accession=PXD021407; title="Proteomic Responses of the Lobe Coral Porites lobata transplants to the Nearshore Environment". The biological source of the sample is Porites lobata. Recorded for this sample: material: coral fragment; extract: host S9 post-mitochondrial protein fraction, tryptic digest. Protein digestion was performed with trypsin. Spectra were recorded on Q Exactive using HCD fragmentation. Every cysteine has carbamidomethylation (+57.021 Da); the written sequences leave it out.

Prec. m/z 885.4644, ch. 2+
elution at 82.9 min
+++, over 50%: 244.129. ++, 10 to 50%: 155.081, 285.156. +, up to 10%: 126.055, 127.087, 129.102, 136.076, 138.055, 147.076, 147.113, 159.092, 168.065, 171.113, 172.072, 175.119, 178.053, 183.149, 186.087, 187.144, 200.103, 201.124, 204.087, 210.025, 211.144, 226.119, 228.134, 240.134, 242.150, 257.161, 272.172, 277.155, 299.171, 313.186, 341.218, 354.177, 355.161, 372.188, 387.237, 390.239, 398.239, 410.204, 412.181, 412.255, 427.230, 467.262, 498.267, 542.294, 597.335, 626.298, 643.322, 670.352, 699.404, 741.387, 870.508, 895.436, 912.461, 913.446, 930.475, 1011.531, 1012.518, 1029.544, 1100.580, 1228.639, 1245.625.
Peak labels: 127.087 int PG-CO | 147.076 y2 | 155.081 int PG | 171.113 int VA | 172.072 b2 | 186.087 int GQ | 200.103 int AQ | 201.124 int SL | 226.119 y3-H2O | 228.134 int NI | 242.150 int QI | 244.129 y3 | 257.161 a3 | 285.156 b3 | 299.171 int VAQ | 313.186 int AQI | 341.218 int NII | 354.177 y4-H2O | 355.161 y4-NH3 | 372.188 y4 | 398.239 b4 | 412.181 y5-NH3 | 412.255 int LVAQ | 427.230 int QIGQ | 542.294 y6 | 626.298 b6-NH3 | 643.322 b6 | 670.352 y7 | 741.387 y8 | 912.461 b9-H2O | 913.446 b9-NH3 | 930.475 b9 | 1011.531 b10-H2O | 1012.518 b10-NH3 | 1029.544 b10 | 1100.580 b11 | 1228.639 b12
Call: GNIINMSSLVAQIGQPGA
Est. probability: 99%
Modifications: none
Formula: C75H128N22O25S
Matched intensity: 76%
Bonds covered: 11 of 17
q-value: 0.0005
Residues the ladder does not order: G1-N2, N5-M6, S7-L9, I13-G14, G17-A18